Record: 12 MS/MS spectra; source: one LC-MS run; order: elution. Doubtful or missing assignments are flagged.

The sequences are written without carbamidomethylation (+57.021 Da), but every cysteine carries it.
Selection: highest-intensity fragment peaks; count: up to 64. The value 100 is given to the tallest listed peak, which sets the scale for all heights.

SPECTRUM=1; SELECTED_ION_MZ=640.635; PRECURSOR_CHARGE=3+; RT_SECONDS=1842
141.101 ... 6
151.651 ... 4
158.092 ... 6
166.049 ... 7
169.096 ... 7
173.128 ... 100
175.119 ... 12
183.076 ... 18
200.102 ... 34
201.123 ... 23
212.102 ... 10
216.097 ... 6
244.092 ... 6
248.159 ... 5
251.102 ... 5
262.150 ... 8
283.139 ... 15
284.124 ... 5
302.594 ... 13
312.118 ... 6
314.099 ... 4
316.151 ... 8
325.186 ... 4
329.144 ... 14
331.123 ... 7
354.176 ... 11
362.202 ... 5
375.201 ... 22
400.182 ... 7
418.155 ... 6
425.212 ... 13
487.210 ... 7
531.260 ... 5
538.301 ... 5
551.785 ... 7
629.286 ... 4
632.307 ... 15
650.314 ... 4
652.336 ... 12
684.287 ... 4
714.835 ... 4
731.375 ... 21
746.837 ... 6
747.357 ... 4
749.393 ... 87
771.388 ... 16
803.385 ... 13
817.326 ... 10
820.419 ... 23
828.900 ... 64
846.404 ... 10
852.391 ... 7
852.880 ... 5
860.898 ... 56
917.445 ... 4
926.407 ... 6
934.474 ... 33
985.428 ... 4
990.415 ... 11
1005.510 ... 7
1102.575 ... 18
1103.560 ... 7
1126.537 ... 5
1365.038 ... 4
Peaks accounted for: {"175.119": "y(1)+", "262.150": "y(2)+", "425.212": "y(3)+", "538.301": "y(4)+", "652.336": "y(5)+", "749.393": "y(6)+", "375.201": "y(6)++", "820.419": "y(7)+", "934.474": "y(8)+", "1005.510": "y(9)+", "1102.575": "y(10)+", "551.785": "y(10)++", "200.102": "b(2)+", "329.144": "b(3)+", "400.182": "b(4)+", "487.210": "b(5)+", "817.326": "b(8)+", "985.428": "b(10)+", "158.092": "y(1)-NH3+", "731.375": "y(6)-H2O+", "917.445": "y(8)-NH3+", "183.076": "b(2)-NH3+", "312.118": "b(3)-NH3+", "684.287": "b(7)-H2O+", "141.101": "internal PA-CO", "169.096": "internal PA", "212.102": "internal PN", "216.097": "internal SQ", "244.092": "internal QD", "251.102": "internal YS", "283.139": "internal PAN", "284.124": "internal DPA", "325.186": "internal PNI", "331.123": "internal SQD", "354.176": "internal PANA", "418.155": "internal SSQD"}
Proposed sequence: AQEASSQDPANAPNIYSR with an M+1 precursor
P(correct): 0.99

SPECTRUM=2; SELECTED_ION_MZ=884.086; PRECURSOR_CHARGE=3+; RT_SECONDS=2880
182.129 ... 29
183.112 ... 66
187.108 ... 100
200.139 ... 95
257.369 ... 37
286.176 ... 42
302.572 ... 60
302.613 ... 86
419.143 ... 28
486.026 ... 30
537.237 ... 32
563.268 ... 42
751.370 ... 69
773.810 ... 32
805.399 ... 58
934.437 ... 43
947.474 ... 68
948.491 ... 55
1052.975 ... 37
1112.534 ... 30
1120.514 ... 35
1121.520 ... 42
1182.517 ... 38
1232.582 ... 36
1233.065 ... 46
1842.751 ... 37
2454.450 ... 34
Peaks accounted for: {"563.268": "y(5)+", "805.399": "y(7)+", "934.437": "y(8)+", "1120.514": "y(9)+", "1052.975": "y(17)++", "187.108": "b(2)+", "286.176": "b(3)+", "1121.520": "y(9)+ isotope"}
Proposed sequence: SVVATSPDKVQECQWELEADTEK with an M+1 precursor
P(correct): 0.90

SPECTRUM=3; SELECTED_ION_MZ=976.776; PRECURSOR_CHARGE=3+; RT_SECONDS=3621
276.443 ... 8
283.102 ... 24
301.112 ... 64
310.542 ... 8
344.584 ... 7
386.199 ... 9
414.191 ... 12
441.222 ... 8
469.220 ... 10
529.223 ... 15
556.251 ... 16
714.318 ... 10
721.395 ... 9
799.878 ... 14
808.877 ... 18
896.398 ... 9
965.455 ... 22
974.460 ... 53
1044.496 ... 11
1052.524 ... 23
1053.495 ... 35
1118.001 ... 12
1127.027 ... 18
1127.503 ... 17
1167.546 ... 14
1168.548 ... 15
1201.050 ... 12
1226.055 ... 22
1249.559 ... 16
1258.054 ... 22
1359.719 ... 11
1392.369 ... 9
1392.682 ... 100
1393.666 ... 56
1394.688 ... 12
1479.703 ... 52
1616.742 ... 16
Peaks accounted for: {"721.395": "y(6)+", "1052.524": "y(9)+", "1167.546": "y(10)+", "1392.682": "y(12)+", "1479.703": "y(13)+", "1616.742": "y(14)+", "808.877": "y(14)++", "974.460": "y(17)++", "1053.495": "y(19)++", "1127.027": "y(20)++", "1258.054": "y(22)++", "301.112": "b(3)+", "414.191": "b(4)+", "529.223": "b(5)+", "799.878": "y(14)-H2O++", "965.455": "y(17)-H2O++", "1044.496": "y(19)-H2O++", "1118.001": "y(20)-H2O++", "1226.055": "y(22)-CH4SO++", "1249.559": "y(22)-NH3++", "283.102": "b(3)-H2O+", "386.199": "a(4)+", "469.220": "internal PAYH", "556.251": "internal PAYHS", "1168.548": "y(10)+ isotope"}
Proposed sequence: N[Deamidated]GQLDM[Oxidation]FGTPAYHSPQDTETAQLAYR
P(correct): 0.65
Other candidates: NGQ[Deamidated]LDM[Oxidation]FGTPAYHSPQDTETAQLAYR (0.20); none of these (0.15)

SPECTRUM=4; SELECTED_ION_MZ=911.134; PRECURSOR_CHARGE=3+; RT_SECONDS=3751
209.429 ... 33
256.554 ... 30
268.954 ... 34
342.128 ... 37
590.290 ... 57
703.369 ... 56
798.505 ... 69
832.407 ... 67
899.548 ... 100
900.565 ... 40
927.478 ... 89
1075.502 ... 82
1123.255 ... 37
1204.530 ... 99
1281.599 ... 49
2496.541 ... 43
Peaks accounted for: {"590.290": "y(5)+", "703.369": "y(6)+", "832.407": "y(7)+", "1075.502": "y(9)+", "1204.530": "y(10)+", "798.505": "b(7)+", "899.548": "b(8)+", "342.128": "internal PED"}
Proposed sequence: KTTLQLLTPEDATLENEELSQEAR with an M+2 precursor
P(correct): 0.90

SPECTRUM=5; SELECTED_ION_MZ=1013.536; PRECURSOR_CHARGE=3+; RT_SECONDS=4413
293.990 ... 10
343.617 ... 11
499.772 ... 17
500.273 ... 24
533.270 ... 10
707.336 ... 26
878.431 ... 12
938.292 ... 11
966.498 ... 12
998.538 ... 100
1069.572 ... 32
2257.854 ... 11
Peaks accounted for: {"998.538": "y(9)+", "499.772": "y(9)++", "1069.572": "y(10)+", "966.498": "b(9)+", "500.273": "y(9)++ isotope"}
Proposed sequence: TIPSQRPADLQAAYDLNLAPPQVSFPAR with an M+2 precursor
P(correct): 0.55
Other candidates: none of these (0.45)

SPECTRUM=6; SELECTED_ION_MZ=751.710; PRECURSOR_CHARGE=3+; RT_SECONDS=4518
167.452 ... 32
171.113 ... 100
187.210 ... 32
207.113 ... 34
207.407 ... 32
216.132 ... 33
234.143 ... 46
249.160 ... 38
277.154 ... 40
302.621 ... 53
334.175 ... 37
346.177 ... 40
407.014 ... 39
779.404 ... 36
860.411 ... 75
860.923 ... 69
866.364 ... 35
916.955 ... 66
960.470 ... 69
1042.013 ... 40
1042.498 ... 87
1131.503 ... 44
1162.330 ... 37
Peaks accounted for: {"234.143": "y(2)+", "1131.503": "y(9)+", "860.411": "y(14)++", "916.955": "y(15)++", "960.470": "y(16)++", "1042.013": "y(17)++", "171.113": "b(2)+", "334.175": "b(3)+", "216.132": "y(2)-H2O+", "249.160": "internal LY-CO", "277.154": "internal LY"}
Proposed sequence: VAYSLYLAQLYEQNNQVSK with a sodium ion in place of a proton (+21.982 Da); the site is not settled
P(correct): 0.40
Other candidates: none of these (0.60)

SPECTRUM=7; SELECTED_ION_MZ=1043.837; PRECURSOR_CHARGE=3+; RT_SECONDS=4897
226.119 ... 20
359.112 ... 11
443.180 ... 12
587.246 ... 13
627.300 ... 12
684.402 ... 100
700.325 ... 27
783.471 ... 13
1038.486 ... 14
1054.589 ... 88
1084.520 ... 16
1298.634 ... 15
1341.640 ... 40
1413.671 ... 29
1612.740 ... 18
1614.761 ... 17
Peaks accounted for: {"684.402": "y(6)+", "783.471": "y(7)+", "1054.589": "y(10)+", "1413.671": "y(13)+", "1084.520": "y(20)++", "226.119": "internal PQ", "627.300": "internal PTDELA"}
Proposed sequence: DTFTASLPQPTDELAQDDEPSSVPELVAR with an M+1 precursor
P(correct): 0.60
Other candidates: none of these (0.40)

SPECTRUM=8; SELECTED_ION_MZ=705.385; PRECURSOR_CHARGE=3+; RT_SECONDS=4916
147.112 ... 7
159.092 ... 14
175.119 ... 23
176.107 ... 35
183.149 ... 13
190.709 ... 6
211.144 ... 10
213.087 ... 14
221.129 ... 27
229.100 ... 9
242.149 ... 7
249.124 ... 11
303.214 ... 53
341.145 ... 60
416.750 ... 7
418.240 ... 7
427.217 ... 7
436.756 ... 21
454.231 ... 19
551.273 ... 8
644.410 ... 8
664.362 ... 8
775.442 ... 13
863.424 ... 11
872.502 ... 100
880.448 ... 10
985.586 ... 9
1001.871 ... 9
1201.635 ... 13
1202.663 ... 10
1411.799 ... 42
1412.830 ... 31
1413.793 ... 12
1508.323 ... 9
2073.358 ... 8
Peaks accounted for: {"175.119": "y(1)+", "303.214": "y(2)+", "418.240": "y(3)+", "644.410": "y(5)+", "872.502": "y(7)+", "436.756": "y(7)++", "985.586": "y(8)+", "1411.799": "y(12)+", "249.124": "b(2)+", "221.129": "a(2)+", "183.149": "internal LP-CO", "211.144": "internal LP", "213.087": "internal PD", "229.100": "internal PM", "242.149": "internal QL", "341.145": "internal PDQ", "427.217": "internal PLSE", "454.231": "internal PDQL", "664.362": "internal PDQLPL"}
Proposed sequence: FTPDQLPLSELPMLLDKR with an M+1 precursor
P(correct): 0.99

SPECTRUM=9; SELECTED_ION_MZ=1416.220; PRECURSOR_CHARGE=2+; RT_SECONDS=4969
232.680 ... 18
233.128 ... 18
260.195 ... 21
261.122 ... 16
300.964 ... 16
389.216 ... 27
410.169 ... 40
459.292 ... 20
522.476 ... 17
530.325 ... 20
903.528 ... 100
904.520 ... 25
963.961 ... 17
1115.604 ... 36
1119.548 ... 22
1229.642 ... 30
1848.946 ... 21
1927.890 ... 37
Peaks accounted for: {"260.195": "y(2)+", "459.292": "y(4)+", "530.325": "y(5)+", "903.528": "y(8)+", "1115.604": "y(10)+", "1229.642": "y(11)+", "1848.946": "y(16)+", "410.169": "b(3)+", "1927.890": "b(16)+", "233.128": "internal PY-CO", "261.122": "internal PY", "389.216": "internal PYK"}
Proposed sequence: FFDLAPYKTFEEINPDPYIAAQLK with an M+1 precursor
P(correct): 0.90

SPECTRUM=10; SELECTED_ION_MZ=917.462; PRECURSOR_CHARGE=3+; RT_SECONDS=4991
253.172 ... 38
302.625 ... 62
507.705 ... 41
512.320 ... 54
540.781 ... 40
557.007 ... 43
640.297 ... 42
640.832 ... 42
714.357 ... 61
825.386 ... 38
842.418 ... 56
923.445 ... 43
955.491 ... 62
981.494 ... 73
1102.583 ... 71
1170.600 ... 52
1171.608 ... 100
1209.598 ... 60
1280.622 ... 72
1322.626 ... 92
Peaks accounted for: {"714.357": "y(5)+", "842.418": "y(6)+", "955.491": "y(7)+", "1102.583": "y(8)+", "512.320": "b(4)+", "981.494": "b(8)+", "540.781": "b(9)++", "1209.598": "b(10)+", "640.832": "b(11)++", "825.386": "y(6)-NH3+"}
Proposed sequence: RLELPEENVEAFGYFLQFQYTR with an M+1 precursor
P(correct): 0.90

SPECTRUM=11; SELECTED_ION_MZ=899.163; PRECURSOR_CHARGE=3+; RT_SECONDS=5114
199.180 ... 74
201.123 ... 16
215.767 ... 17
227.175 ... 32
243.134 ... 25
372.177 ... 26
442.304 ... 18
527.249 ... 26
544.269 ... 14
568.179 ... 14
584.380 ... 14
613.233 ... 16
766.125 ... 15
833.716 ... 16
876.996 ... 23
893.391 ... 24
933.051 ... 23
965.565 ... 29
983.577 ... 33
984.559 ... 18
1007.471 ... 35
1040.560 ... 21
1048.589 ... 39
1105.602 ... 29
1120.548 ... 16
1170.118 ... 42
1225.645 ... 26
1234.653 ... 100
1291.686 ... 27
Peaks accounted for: {"965.565": "y(8)+", "933.051": "y(15)++", "983.577": "y(16)++", "1105.602": "y(18)++", "1170.118": "y(19)++", "1234.653": "y(20)++", "227.175": "b(2)+", "1225.645": "y(20)-H2O++", "199.180": "a(2)+", "243.134": "internal LE", "372.177": "internal LEE"}
Proposed sequence: LLEEDETLEQFLRLPPEQILLR with an M+1 precursor
P(correct): 0.90

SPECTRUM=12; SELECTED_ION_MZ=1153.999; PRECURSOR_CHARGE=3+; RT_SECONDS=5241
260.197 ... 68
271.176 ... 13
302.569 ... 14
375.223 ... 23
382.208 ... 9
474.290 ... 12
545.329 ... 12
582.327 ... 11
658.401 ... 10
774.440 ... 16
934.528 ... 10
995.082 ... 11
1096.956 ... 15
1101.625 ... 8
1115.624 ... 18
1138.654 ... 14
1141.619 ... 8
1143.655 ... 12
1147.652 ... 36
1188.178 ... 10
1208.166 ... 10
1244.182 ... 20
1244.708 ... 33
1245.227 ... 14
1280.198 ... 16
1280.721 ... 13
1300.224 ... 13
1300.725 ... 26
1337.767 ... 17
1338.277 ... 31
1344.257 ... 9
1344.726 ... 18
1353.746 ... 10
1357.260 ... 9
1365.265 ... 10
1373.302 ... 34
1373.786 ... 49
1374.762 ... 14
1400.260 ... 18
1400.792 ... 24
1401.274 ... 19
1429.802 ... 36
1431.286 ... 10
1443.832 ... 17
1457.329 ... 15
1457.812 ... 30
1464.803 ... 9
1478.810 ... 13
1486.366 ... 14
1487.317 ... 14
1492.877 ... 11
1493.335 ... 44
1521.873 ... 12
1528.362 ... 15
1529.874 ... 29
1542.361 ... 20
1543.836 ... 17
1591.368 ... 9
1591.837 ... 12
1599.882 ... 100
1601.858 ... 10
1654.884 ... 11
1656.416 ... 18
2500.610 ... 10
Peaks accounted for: {"260.197": "y(2)+", "375.223": "y(3)+", "474.290": "y(4)+", "545.329": "y(5)+", "658.401": "y(6)+", "1353.746": "y(12)+", "995.082": "y(17)++", "1138.654": "y(20)++", "1188.178": "y(21)++", "1244.708": "y(22)++", "1337.767": "y(23)++", "1373.302": "y(24)++", "1429.802": "y(25)++", "1486.366": "y(26)++", "1529.874": "y(27)++", "1115.624": "y(30)+++", "1101.625": "b(20)++", "1280.198": "b(23)++", "1344.257": "b(24)++", "1400.792": "b(25)++", "1457.329": "b(26)++", "1492.877": "b(27)++", "1542.361": "b(28)++", "1599.882": "b(29)++", "1656.416": "b(30)++", "382.208": "b(4)-H2O+", "582.327": "b(6)-H2O+", "1591.368": "b(29)-NH3++", "1147.652": "p-NH3+++", "1338.277": "y(23)++ isotope"}
Proposed sequence: LGTQSLLAWLVASERPLRIPEVEQLLAVDLK with an M+2 precursor
P(correct): 0.99

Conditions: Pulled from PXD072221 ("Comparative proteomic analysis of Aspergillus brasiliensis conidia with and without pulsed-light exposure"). The biological source of the sample is Aspergillus brasiliensis CBS 101740. Recorded for this sample: strain: CBS 101740; material: conidia; treatment: untreated control; dose: 0 J/cm2. Proteins were digested with trypsin. Source instrument: Q Exactive HF.